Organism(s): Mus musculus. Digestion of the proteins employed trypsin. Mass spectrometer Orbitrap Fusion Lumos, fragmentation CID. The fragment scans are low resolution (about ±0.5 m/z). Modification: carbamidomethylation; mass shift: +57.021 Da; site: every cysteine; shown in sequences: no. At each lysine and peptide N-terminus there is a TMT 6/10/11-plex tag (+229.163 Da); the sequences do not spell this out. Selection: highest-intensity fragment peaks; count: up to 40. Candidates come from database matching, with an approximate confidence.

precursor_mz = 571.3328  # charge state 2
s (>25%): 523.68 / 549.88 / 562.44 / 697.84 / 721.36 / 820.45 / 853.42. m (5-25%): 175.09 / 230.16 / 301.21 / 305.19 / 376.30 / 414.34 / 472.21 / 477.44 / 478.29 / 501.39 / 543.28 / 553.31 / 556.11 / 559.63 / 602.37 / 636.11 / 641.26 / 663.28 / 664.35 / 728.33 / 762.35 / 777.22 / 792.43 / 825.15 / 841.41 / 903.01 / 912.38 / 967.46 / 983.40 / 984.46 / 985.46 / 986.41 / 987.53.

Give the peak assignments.
y(1)+ +R at 175.09 | y(4)+ +GVF at 478.29 | y(5)+ +Y at 641.26 | y(6)+ +S at 728.33 | y(7)+ +L at 841.41 | b(1)+ +A at 301.21 | b(2)+ +L at 414.34 | b(3)+ +S at 501.39 | b(5)+ +YG at 721.36 | b(6)+ +V at 820.45 | b(7)+ +F at 967.46 | y(2)-NH3+ at 305.19 | a(6)+ at 792.43 | p-H2O++ at 562.44

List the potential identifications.
ALSYGVFR
Chance of being right: 99%
Competing matches: none

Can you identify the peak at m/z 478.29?
m/z 478.29 is due to y(4)+, that is, the last 4 residues (GVFR), charge 1+.

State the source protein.
Hypoxia up-regulated protein 1 (Hyou1, Q9JKR6), residues 210 to 217.

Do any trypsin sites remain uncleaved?
Count: 0.

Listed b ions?
b1, b2, b3, b5, b6 and b7.